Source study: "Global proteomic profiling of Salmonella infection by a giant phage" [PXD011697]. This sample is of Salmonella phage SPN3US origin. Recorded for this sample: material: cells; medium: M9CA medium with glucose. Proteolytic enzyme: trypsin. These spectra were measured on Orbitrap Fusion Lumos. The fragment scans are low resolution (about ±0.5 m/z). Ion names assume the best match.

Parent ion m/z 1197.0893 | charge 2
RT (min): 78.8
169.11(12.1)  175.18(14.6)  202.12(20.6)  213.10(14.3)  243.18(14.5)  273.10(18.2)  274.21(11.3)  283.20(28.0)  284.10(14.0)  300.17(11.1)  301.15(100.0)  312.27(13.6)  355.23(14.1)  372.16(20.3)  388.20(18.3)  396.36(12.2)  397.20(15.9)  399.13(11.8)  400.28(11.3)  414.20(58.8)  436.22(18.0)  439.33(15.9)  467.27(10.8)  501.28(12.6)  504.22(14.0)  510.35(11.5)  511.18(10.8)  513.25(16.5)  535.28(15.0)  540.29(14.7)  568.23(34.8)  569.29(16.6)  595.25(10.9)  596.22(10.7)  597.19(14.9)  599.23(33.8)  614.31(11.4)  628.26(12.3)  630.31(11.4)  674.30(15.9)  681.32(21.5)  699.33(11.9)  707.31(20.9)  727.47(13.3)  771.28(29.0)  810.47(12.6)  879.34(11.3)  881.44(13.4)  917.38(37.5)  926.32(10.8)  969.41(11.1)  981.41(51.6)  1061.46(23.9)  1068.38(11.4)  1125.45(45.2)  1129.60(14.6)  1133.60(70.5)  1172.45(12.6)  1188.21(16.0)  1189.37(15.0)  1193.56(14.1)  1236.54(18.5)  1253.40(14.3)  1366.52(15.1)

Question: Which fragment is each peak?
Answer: 202.12 b_2+ | 273.10 a_3+ | 301.15 b_3+ | 397.20 b_4-NH3+ | 414.20 b_4+ | 436.22 y_4+ | 513.25 b_5+ | 599.23 y_5+ | 628.26 b_6+ | 771.28 y_7+ | 981.41 y_9+ | 1068.38 y_10+ | 1125.45 y_11+ | 1188.21 parent-H2O++ | 1236.54 y_12-NH3+ | 1253.40 y_12+ | 1366.52 y_13+

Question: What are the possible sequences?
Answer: NSVLVDNGDLIQGSPLGDYM(+15.99)AAK
ID confidence: 0.99